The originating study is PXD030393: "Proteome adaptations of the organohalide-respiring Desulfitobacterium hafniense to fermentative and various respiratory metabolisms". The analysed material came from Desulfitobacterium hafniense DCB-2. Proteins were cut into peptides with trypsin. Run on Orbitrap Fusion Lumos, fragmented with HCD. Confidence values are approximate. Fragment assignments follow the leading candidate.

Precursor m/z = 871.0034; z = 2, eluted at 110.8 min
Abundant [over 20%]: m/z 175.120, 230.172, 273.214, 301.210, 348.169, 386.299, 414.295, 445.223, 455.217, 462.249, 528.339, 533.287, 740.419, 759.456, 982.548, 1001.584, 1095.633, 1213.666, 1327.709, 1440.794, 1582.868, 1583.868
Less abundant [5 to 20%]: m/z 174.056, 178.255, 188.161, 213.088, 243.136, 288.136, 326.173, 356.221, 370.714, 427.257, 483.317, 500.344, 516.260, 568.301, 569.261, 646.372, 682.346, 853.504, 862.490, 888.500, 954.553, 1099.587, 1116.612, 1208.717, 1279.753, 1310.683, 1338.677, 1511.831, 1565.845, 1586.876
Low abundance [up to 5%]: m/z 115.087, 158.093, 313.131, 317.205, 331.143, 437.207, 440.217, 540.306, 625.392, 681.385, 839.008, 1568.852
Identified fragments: y8 at 1001.58 | b1 at 301.21 | cleaved tag at 230.17 | y10 at 1213.67 | b3 at 528.34 | b7 at 982.55 | b5 at 740.42 | b2 at 414.30 | y3-NH3 at 445.22 | a1 at 273.21 | y11 at 1327.71 | b8 at 1095.63 | y6 at 759.46 | y1 at 175.12 | y2-NH3 at 348.17 | y3 at 462.25 | internal PDLE at 455.22 | y12 at 1440.79 | y4 at 533.29 | a2 at 386.30 | a3 at 500.34 | b6 at 853.50 | b9 at 1208.72 | y11-NH3 at 1310.68 | y4-NH3 at 516.26 | internal PW[+3.9949] at 288.14 | y5 at 646.37 | internal PDLEI at 568.30 | y9-NH3 at 1099.59 | y9 at 1116.61 | internal PD at 213.09 | a7 at 954.55 | y7 at 888.50 | internal PDL at 326.17 | internal LE at 243.14 | b10 at 1279.75 | prec-NH3 2+ at 862.49 | internal EIIA at 427.26 | internal LEI at 356.22 | internal LNPD at 440.22 | internal PDLEII at 681.39 | b4 at 625.39 | y1-NH3 at 158.09
Best candidate: [+229.1629]-ALNPDLEIIAPW[+3.9949]R
Assignment confidence: 0.90
Next best: none close
Modified residues: a TMT 6/10/11-plex tag on the N-terminus and oxidation to kynurenine on W12; Theoretical neutral mass: 1739.9773 Da; Precursor mass error: +8.6 ppm; Backbone bonds with an ion: 11 of 12; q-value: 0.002; Taxon: Desulfitobacterium hafniense; Precursor neutral mass: 1739.992 Da; Residues whose order the peaks leave open: P11-W12